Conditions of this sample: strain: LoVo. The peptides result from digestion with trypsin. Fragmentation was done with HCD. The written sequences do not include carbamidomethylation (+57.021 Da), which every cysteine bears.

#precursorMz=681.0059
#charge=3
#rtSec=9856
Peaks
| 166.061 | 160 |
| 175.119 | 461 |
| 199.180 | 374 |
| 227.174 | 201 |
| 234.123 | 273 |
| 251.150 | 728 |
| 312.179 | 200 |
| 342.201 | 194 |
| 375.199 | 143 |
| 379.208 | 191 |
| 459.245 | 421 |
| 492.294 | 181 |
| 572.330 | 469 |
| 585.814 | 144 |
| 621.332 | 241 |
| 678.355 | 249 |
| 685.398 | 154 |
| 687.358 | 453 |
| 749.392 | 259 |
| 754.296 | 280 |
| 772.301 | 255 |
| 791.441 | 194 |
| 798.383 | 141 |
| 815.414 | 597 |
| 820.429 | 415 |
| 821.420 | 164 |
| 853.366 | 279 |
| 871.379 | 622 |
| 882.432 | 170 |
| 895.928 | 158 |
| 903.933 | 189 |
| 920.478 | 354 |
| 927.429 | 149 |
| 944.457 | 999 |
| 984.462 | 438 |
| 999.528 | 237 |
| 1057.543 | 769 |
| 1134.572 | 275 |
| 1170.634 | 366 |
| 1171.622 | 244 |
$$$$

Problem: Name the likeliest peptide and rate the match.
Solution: LHGMDMSVLLEQDIFHR
ID confidence: confident

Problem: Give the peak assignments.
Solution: 175.119 -> y1, 199.180 -> internal-LL-CO, 227.174 -> internal-LL, 251.150 -> b2, 312.179 -> y2, 459.245 -> y3, 572.330 -> y4, 585.814 -> y9^2, 687.358 -> y5, 754.296 -> b7-H2O, 772.301 -> b7, 798.383 -> y6-NH3, 815.414 -> y6, 853.366 -> b8-H2O, 871.379 -> b8, 895.928 -> y15^2, 927.429 -> y7-NH3, 944.457 -> y7, 984.462 -> b9, 1057.543 -> y8, 1170.634 -> y9